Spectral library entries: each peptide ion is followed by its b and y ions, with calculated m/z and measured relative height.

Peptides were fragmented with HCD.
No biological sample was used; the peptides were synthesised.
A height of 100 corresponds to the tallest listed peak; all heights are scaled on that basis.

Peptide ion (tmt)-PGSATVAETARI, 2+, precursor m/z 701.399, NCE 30
132.102	5	y1+
288.203	8	y2+
359.240	8	y3+
384.244	20	b2+
460.288	75	y4+
471.276	29	b3+
542.314	20	b4+
589.330	16	y5+
635.851	100	b11++
643.361	34	b5+
660.367	15	y6+
742.430	45	b6+
759.436	11	y7+
813.467	26	b7+
931.521	12	y9+
942.509	61	b8+
1043.557	16	b9+
1075.574	15	y11+
1114.594	10	b10+

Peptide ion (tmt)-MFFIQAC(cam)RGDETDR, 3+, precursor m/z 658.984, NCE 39
175.119	100	y1+
290.146	4	y2+
361.211	25	b1+
391.194	16	y3+
424.696	2	y7++
504.712	2	y8++
508.279	38	b2+
520.236	31	y4+
540.230	3	y9++
604.260	3	y10++
635.263	3	y5+
642.333	3	b8++
655.348	59	b3+
660.802	3	y11++
692.285	16	y6+
728.357	18	b10++
734.336	4	y12++
768.432	19	b4+
792.879	6	b11++
807.870	8	y13++
843.402	3	b12++
896.490	7	b5+
900.916	15	b13++
967.527	2	b6+

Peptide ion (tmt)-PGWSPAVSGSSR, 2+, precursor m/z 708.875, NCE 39
175.119	100	y1+
262.151	18	y2+
384.244	75	b2+
406.204	16	y4+
493.237	26	y5+
570.324	78	b3+
592.305	16	y6+
657.356	98	b4+
663.342	13	y7+
760.395	94	y8+
825.446	92	b6+
847.427	60	y9+
924.514	26	b7+
1011.546	16	b8+
1033.506	20	y10+
1068.568	8	b9+
1090.528	34	y11+

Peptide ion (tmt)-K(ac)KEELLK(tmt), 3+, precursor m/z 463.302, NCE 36
245.184	2	y2++
264.689	16	b2++
329.210	43	b3++
376.276	94	y1+
393.732	22	b4++
450.274	1	b5++
489.360	100	y2+
528.371	38	b2+
602.444	38	y3+
657.413	9	b3+
731.486	8	y4+
786.456	13	b4+
860.529	7	y5+
899.540	2	b5+

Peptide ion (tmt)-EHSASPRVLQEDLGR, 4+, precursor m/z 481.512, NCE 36
175.119	54	y1+
232.140	25	y2+
248.639	81	b2++
292.156	43	b3++
327.674	12	b4++
332.180	5	b7+++
345.224	100	y3+
359.213	88	b1+
371.190	7	b5++
402.898	4	b9+++
445.584	5	b10+++
460.251	37	y4+
465.256	9	y8++
496.272	58	b2+
497.767	14	b7++
522.278	6	y14+++
543.307	6	y9++
547.301	14	b8++
589.294	35	y5+
591.833	58	y10++
603.843	23	b9++
635.349	69	y11++
667.873	17	b10++
670.868	57	y12++
714.384	53	y13++
717.353	15	y6+
741.373	6	b5+
789.907	11	b12++
830.437	12	y7+
929.505	11	y8+

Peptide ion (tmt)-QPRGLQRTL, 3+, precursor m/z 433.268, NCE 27
132.102	26	y1+
233.150	27	y2+
259.158	4	y4++
306.195	73	b3++
315.700	5	y5++
334.706	14	b4++
344.211	3	y6++
358.229	100	b1+
389.251	23	y3+
391.248	43	b5++
422.262	9	y7++
455.282	70	b2+
470.788	35	y8++
517.309	58	y4+
533.328	4	b7++
630.393	15	y5+
687.415	67	y6+

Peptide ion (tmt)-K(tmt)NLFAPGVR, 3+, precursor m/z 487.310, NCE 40
175.119	100	y1+
214.634	5	y4++
274.187	4	y2+
294.218	17	b1++
331.209	6	y3+
351.239	54	b2++
407.781	67	b3++
428.262	44	y4+
481.315	80	b4++
499.299	24	y5+
516.834	68	b5++
565.360	6	b6++
587.428	4	b1+
593.871	36	b7++
643.405	8	b8++
646.367	29	y6+
701.471	6	b2+
759.451	11	y7+
814.555	4	b3+
873.494	21	y8+
961.624	6	b4+
1032.661	7	b5+

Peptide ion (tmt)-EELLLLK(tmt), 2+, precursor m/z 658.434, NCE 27
359.213	39	b1+
376.276	100	y1+
488.255	61	b2+
489.360	66	y2+
601.339	54	b3+
602.444	75	y3+
714.424	67	b4+
715.528	42	y4+
827.508	56	b5+
828.612	31	y5+
940.592	49	b6+
957.655	22	y6+

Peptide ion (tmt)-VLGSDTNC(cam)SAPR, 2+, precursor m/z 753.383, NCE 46
175.119	82	y1+
272.172	47	y2+
329.239	100	b1+
343.209	16	y3+
430.241	14	y4+
442.323	39	b2+
499.344	28	b3+
590.271	9	y5+
701.403	75	b5+
704.314	8	y6+
802.451	19	b6+
805.362	56	y7+
916.494	19	b7+
920.389	3	y8+
1007.421	3	y9+
1064.443	11	y10+
1076.524	4	b8+
1163.556	4	b9+
1177.527	9	y11+
1331.646	5	b11+